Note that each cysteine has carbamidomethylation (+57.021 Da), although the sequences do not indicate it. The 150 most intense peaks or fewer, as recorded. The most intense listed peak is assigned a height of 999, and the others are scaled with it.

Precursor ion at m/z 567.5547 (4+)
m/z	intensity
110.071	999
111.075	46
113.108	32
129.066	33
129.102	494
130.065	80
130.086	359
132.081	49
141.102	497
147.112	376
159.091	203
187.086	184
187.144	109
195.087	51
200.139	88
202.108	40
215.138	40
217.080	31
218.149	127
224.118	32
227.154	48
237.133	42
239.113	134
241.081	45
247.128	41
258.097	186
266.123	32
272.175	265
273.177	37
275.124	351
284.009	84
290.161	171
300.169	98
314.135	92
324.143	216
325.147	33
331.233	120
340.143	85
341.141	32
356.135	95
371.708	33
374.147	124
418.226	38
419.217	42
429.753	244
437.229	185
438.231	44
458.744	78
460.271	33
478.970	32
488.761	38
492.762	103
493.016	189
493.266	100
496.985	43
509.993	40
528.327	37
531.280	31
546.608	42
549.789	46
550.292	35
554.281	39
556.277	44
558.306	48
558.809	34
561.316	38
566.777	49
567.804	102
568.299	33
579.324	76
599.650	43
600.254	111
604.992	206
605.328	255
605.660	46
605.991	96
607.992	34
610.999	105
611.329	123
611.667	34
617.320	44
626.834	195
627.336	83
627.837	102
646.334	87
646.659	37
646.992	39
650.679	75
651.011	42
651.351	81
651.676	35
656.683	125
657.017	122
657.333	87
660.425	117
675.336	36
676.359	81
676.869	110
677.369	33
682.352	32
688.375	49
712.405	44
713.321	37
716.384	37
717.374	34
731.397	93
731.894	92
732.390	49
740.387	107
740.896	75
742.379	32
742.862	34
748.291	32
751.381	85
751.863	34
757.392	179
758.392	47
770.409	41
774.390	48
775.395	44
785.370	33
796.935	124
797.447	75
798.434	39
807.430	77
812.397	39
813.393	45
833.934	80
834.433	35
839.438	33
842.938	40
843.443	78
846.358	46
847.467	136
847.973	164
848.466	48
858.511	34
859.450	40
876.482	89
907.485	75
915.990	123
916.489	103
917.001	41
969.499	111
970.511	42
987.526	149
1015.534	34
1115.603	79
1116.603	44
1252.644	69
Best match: LWHHTLQVHQELREELAK
Probability: 0.99
Chemical formula: C102H159N31O28 | Monoisotopic mass: 2266.1971 Da | Mass error: -3.3 ppm | Share of listed intensity explained: 57% | Species: Homo sapiens | Observed mass: 2266.190 Da | Stretches of unproven order: L1-W2, Q10-E11, L12-E14
Fragment annotation: y1 147.112; y2 218.149; y3 331.233; y4 460.271; y7 858.511; y7 2+ 429.753; y9 1115.603; y9 2+ 558.306; y10 1252.644; y10 2+ 626.834; y10 3+ 418.226; y11 2+ 676.359; y12 2+ 740.387; y13 2+ 796.935; y14 2+ 847.467; y15 2+ 915.990; y15 3+ 610.999; y16 3+ 656.683; y16 4+ 492.762; b2 300.169; b3 437.229; b5 675.336; b7 2+ 458.744; b8 1015.534; b15 3+ 646.334; y1-H2O 129.102; y1-NH3 130.086; y2-H2O 200.139; y9-NH3 2+ 549.789; y12-H2O 2+ 731.397; y15-NH3 2+ 907.485; b3-H2O 419.217; b4-H2O 556.277; b5-H2O 657.333; b6-H2O 770.409; a2 272.175; int TL-CO 187.144; int TL 215.138; int VH 237.133; int HT 239.113; int HH-CO 247.128; int HQ 266.123; int HH 275.124; int WH 324.143; imm(H) 110.071; imm(W) 159.091; imm(H) M+1 111.075; a2 M+1 273.177; int WH M+1 325.147; b3 M+1 438.231; y16 4+ M+1 493.016; y16 4+ M+2 493.266; y9-NH3 2+ M+1 550.292; y9 2+ M+1 558.809; y15 3+ M+1 611.329; y15 3+ M+2 611.667; y10 2+ M+1 627.336; y10 2+ M+2 627.837; y16 3+ M+1 657.017; y12-H2O 2+ M+1 731.894; y12-H2O 2+ M+2 732.390; y14 2+ M+1 847.973; y15 2+ M+1 916.489; y9 M+1 1116.603

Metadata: The sample is from Homo sapiens. The peptides come from proteins digested with trypsin. Fragmentation type: HCD.